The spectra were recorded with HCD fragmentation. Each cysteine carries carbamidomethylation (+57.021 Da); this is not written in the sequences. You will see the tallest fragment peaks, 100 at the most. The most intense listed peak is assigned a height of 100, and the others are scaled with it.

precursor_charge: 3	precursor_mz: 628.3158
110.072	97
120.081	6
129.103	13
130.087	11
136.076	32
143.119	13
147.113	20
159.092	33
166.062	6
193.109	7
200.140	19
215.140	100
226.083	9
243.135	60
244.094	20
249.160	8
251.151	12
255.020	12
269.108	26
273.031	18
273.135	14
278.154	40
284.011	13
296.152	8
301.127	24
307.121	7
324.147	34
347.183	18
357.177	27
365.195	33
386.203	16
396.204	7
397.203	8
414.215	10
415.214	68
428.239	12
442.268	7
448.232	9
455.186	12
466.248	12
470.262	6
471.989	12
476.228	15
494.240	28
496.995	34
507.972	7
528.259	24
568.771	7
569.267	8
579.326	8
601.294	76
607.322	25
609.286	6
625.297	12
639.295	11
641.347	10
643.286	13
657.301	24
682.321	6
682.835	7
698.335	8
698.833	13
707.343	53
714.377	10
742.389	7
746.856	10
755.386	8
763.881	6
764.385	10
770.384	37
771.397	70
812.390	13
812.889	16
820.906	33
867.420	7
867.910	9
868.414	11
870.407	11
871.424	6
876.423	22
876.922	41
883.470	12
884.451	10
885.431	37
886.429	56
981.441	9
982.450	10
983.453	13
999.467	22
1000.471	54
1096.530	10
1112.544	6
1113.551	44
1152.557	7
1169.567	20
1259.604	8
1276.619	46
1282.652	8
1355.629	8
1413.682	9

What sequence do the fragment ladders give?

With a charge of 3+, the precursor at m/z 628.3158 amounts to 1881.926 Da as a neutral molecule.

Reading from the C-terminal end, the y series starts at water plus a proton (19.018):
y1 147.113: +128.095 = K
y2 278.154: +131.041 = M
y3 415.214: +137.060 = H
y4 601.294: +186.080 = W
y5 714.377: +113.083 = L/I
y6 771.397: +57.020 = G
y7 886.429: +115.032 = D
y8 1000.471: +114.042 = N
y9 1113.551: +113.080 = L/I
y10 1276.619: +163.068 = Y
y11 1413.682: +137.063 = H
Delta (MH+ - last y): 469.25 = an unassigned stretch

b ladder as read from the N-terminus, with a proton (1.007) as the base:
b2 243.135: +242.128 = maybe E + L/I, or K + N; order not shown
b3 357.177: +114.042 = N
b4 470.262: +113.085 = L/I
b5 607.322: +137.060 = H
b6 770.384: +163.062 = Y
b7 883.470: +113.086 = L/I
b9 1112.544: +229.074 = maybe D + N; order not shown
b10 1169.567: +57.023 = G
b11 1282.652: +113.085 = L/I

Result: [gap 242.128]NLHYLNDGLWHMK, incomplete where a mass is shown. L = Leu or Ile.

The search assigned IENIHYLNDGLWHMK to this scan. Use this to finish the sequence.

IE weighs 242.127, for the gap of 242.128.
Peptide mass: 1881.920 Da (calculated).

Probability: 99%
Identified fragments:
| m/z | ion |
|---|---|
| 110.072 | H immonium |
| 129.103 | y1-H2O |
| 130.087 | y1-NH3 |
| 136.076 | Y immonium |
| 147.113 | y1 |
| 159.092 | W immonium |
| 215.140 | a2 |
| 226.083 | int EN-H2O |
| 243.135 | b2 |
| 244.094 | int EN |
| 251.151 | int IH |
| 269.108 | int HM |
| 278.154 | y2 |
| 296.152 | int WH-CO |
| 324.147 | int WH |
| 357.177 | b3 |
| 365.195 | int NIH |
| 386.203 | y6^2 |
| 397.203 | y3-H2O |
| 414.215 | int IHY |
| 415.214 | y3 |
| 442.268 | a4 |
| 455.186 | int WHM |
| 470.262 | b4 |
| 494.240 | int ENIH |
| 528.259 | int NIHY |
| 579.326 | a5 |
| 601.294 | y4 |
| 607.322 | b5 |
| 698.335 | y11-H2O^2 |
| 698.833 | y11-NH3^2 |
| 707.343 | y11^2 |
| 714.377 | y5 |
| 742.389 | a6 |
| 763.881 | y12^2 |
| 764.385 | y12^2 isotope |
| 770.384 | b6 |
| 771.397 | y6 |
| 812.390 | y13-NH3^2 |
| 812.889 | y13-NH3^2 isotope |
| 820.906 | y13^2 |
| 868.414 | y7-H2O |
| 876.423 | y14-H2O^2 |
| 876.922 | y14-NH3^2 |
| 883.470 | b7 |
| 885.431 | y14^2 |
| 886.429 | y7 |
| 983.453 | y8-NH3 |
| 1000.471 | y8 |
| 1096.530 | y9-NH3 |
| 1112.544 | b9 |
| 1113.551 | y9 |
| 1169.567 | b10 |
| 1259.604 | y10-NH3 |
| 1276.619 | y10 |
| 1282.652 | b11 |
| 1413.682 | y11 |